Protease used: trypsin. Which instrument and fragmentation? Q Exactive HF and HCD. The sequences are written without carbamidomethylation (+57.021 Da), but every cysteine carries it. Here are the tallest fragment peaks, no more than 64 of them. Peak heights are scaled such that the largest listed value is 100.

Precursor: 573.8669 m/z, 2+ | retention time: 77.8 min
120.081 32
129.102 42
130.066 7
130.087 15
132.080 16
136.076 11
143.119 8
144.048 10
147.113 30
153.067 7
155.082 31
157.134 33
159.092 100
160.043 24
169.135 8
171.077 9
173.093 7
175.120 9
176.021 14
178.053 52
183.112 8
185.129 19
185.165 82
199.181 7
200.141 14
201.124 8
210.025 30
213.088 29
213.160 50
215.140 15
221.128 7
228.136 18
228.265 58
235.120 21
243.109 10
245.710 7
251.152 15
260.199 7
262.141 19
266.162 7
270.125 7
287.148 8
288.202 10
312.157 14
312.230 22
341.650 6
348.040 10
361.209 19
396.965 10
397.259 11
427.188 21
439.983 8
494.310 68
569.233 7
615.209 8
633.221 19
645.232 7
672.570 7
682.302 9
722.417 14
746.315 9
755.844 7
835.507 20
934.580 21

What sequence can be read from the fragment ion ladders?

With m/z 573.8669 and charge 2+, the precursor has a neutral mass of 1145.719 Da.

y ladder, read from the C-terminal end, beginning with water plus a proton (19.018):
y1 147.113: +128.095 = K
y2 260.199: +113.086 = L/I
y3 397.259: +137.060 = H
y4 494.310: +97.051 = P
y6 722.417: +228.107 = perhaps D + L/I, or E + V, or M + P (order unknown)
y7 835.507: +113.090 = L/I
y8 934.580: +99.073 = V
Going from the last y ion to the whole peptide (MH+): 212.15 = perhaps L/I + V (order unknown)

b ions: N-terminus first, starting mass one proton (1.007):
b2 213.160: +212.153 = perhaps L/I + V (order unknown)
b3 312.230: +99.070 = V

Combined: [212.153 Da]VL[228.107 Da]PHLK. These steps give only the mass of each gap. L is written for L/I.

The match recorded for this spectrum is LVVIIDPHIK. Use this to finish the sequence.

212.153 Da is LV, whose residues add up to 212.152.
228.107 Da is ID, whose residues add up to 228.111.
Total: 1145.717 Da calculated, 1145.719 Da from the precursor.

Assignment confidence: 0.99
Marked peaks: {"y1-H2O": 129.102, "y1-NH3": 130.087, "y1": 147.113, "a2": 185.165, "b2": 213.160, "y2": 260.199, "b3": 312.230, "y3": 397.259, "y4": 494.310, "y6": 722.417, "y7": 835.507, "y8": 934.580}